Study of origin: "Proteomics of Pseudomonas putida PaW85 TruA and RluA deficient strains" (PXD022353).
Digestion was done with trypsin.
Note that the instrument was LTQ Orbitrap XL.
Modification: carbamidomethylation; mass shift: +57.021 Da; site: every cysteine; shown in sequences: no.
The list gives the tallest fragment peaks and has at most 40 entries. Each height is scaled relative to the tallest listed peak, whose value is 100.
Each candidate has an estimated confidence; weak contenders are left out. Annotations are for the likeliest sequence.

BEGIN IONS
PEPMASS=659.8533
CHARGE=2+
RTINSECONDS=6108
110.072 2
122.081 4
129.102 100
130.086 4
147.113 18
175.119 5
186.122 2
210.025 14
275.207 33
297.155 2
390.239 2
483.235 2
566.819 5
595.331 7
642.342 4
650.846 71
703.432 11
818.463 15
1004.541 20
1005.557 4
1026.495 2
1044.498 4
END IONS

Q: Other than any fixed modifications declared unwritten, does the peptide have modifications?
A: The answer is no.

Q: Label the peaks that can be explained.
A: 147.11 [y1], 275.21 [y2], 703.43 [y6], 818.46 [y7], 1004.54 [y8], 566.82 [y9(2+)], 595.33 [y10(2+)], 1044.50 [b9], 129.10 [y1-H2O], 130.09 [y1-NH3], 297.16 [b3-H2O], 483.24 [b4-H2O], 1026.50 [b9-H2O], 650.85 [precursor-H2O(2+)], 186.12 [int(GK)]

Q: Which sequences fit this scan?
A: EGKWDSLLDKK - secure, 99%

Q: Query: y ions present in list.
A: y1, y2, y6, y7, y8, y9 and y10.

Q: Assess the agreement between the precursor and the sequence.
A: Referenced to the computed m/z of 659.8537, the error is -0.6 ppm.

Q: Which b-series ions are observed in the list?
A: b9.

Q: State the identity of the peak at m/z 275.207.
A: Ion: y2. m/z: 275.207. Corresponds to the last 2 residues (KK), charge 1+.